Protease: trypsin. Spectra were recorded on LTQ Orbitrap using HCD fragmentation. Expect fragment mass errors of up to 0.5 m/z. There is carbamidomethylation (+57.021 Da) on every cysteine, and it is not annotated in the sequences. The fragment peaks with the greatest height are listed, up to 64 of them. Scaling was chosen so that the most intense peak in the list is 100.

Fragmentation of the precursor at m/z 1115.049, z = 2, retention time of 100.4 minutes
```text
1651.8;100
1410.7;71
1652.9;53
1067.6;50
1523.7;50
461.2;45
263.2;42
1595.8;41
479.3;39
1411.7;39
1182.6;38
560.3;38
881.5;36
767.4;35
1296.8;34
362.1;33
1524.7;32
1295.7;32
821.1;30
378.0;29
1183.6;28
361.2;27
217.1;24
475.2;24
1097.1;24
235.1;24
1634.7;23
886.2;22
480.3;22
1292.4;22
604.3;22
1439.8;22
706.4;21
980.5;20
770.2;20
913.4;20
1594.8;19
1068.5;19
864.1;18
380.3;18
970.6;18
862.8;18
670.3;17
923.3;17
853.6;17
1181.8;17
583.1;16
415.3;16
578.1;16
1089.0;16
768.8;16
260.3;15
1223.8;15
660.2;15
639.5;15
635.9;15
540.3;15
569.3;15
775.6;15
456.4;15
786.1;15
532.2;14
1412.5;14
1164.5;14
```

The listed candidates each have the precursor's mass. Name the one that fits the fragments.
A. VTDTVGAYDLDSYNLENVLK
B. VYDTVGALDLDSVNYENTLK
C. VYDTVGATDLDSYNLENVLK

Best fit: B

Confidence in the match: very high
Ion assignments:
260.3,y(2)
361.2,y(3)
475.2,y(4)
604.3,y(5)
767.4,y(6)
881.5,y(7)
980.5,y(8)
1067.6,y(9)
1182.6,y(10)
1295.7,y(11)
1410.7,y(12)
1523.7,y(13)
1594.8,y(14)
1651.8,y(15)
263.2,b(2)
378.0,b(3)
479.3,b(4)
706.4,b(7)
1164.5,y(10)-H2O
639.5,y(11)-H2O++
461.2,b(4)-H2O
560.3,b(5)-H2O
235.1,a(2)
1068.5,y(9) isotope
1183.6,y(10) isotope
1411.7,y(12) isotope
1524.7,y(13) isotope
1652.9,y(15) isotope